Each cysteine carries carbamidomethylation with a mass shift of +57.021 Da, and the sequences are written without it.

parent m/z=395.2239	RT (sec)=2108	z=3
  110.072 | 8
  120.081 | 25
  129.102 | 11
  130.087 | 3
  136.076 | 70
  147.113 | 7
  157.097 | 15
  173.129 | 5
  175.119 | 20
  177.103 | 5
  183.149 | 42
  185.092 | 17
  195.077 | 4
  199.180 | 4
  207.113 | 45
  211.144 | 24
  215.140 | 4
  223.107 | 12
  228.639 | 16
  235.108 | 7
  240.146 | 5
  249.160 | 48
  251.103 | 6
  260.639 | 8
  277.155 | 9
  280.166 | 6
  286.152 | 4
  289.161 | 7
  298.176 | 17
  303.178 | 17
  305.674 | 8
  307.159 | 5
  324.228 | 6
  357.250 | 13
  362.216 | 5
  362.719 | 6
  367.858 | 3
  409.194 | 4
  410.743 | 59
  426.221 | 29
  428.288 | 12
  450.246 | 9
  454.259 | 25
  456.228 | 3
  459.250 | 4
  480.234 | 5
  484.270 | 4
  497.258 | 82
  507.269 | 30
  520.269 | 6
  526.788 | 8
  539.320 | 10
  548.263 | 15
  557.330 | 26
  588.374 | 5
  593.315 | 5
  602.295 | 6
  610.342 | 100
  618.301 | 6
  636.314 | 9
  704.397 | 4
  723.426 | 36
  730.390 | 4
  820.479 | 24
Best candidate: IYSPIIAHNR
Estimated probability: 99%
Modified residues: none
Explained intensity: 68%
Organism: Homo sapiens
Neutral mass: 1182.650 Da
Order taken from the database: I1-Y2
Peak annotations: 110.072: Imm-H | 136.076: Imm-Y | 157.097: internal SP-CO | 175.119: y1 | 183.149: internal PI-CO | 185.092: internal SP | 211.144: internal PI | 223.107: internal YS-CO | 249.160: a2 | 251.103: internal YS | 277.155: b2 | 280.166: internal SPI-H2O | 289.161: y2 | 298.176: internal SPI | 303.178: y8+++ | 305.674: y5++ | 324.228: internal PII | 362.216: y6++ | 409.194: y3-NH3 | 410.743: y7++ | 426.221: y3 | 454.259: y8++ | 480.234: y4-NH3 | 497.258: y4 | 526.788: y9-H2O++ | 593.315: y5-NH3 | 610.342: y5 | 723.426: y6 | 820.479: y7

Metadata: The material is from Homo sapiens. Which fragmentation method? HCD.